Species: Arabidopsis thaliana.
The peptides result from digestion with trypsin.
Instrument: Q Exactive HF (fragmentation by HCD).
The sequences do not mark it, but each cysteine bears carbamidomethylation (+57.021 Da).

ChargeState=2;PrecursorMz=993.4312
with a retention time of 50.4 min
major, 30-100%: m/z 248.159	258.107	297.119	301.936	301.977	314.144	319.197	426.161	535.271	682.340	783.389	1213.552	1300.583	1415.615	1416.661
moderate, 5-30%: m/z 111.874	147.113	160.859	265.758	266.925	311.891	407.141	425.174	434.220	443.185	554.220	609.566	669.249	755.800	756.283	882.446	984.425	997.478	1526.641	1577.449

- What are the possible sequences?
  QGQEQDSN[Deamidated]TDVTFTDATK
Estimated probability: 0.95
Other possibilities: none in contention

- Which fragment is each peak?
  147.113	y1
248.159	y2
258.107	int QE
297.119	b3-NH3
314.144	b3
319.197	y3
425.174	b4-H2O
426.161	b4-NH3
434.220	y4
443.185	b4
535.271	y5
554.220	b5-NH3
669.249	b6-NH3
682.340	y6
756.283	b7-NH3
783.389	y7
882.446	y8
984.425	precursor-H2O^2
997.478	y9
1213.552	y11
1300.583	y12
1415.615	y13
1526.641	y14-NH3

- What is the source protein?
  Probable methyltransferase PMT27 (At3g51070, Q9SD39), residues 202 to 219 (shared; other genes: 1).

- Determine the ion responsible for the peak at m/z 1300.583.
  m/z 1300.583 corresponds to y12, i.e. the last 12 residues (SNTDVTFTDATK), charge 1+.

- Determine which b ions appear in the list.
  b3 and b4.